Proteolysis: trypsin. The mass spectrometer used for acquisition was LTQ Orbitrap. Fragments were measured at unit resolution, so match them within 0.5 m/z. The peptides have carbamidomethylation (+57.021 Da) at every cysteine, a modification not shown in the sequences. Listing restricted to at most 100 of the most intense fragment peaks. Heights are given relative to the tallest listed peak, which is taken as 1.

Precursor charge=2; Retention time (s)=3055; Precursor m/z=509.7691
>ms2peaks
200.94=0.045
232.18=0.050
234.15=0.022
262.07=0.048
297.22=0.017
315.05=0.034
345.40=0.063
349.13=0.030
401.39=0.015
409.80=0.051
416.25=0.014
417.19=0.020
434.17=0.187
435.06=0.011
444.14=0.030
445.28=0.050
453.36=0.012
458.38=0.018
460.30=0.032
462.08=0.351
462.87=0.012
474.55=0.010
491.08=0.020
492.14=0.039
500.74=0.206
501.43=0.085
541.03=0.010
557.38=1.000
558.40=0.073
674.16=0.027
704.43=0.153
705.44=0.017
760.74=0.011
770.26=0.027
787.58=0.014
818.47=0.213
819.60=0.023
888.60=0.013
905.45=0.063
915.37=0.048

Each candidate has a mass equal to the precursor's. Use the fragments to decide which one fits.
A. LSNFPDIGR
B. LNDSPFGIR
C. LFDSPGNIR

Candidate A: LSNFPDIGR.

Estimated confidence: secure, 99%
Peak labels:
- 232.18: y2
- 297.22: b3-H2O
- 345.40: y3
- 409.80: y7²⁺
- 445.28: b4-NH3
- 460.30: y4
- 462.08: b4
- 500.74: parent-H2O²⁺
- 557.38: y5
- 558.40: y5 isotope
- 704.43: y6
- 705.44: y6 isotope
- 818.47: y7
- 819.60: y7 isotope
- 905.45: y8